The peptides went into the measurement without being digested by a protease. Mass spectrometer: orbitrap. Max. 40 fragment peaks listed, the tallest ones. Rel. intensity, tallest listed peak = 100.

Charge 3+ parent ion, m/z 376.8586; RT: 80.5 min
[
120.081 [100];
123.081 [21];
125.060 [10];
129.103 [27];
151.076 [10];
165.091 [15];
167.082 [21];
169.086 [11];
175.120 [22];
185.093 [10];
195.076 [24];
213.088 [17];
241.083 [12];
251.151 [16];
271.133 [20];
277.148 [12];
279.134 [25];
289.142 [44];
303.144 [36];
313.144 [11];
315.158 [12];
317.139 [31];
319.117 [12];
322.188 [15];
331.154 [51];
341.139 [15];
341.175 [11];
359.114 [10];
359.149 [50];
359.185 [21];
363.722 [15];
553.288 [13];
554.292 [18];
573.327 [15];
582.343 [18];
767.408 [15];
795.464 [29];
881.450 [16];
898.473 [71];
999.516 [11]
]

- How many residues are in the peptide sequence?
  9 amino acid residues.

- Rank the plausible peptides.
  ETCGRFLFR 0.99

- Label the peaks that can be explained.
  120.081 [Imm-F]; 175.120 [y1]; 213.088 [b2-H2O]; 317.139 [internal-CGR]; 322.188 [y2]; 582.343 [y4]; 795.464 [y6]; 881.450 [y7-NH3]; 898.473 [y7]; 999.516 [y8]

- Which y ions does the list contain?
  y1, y2, y4, y6, y7 and y8.

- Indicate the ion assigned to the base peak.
  m/z 120.081 is identified as Imm-F, representing the immonium ion of phenylalanine.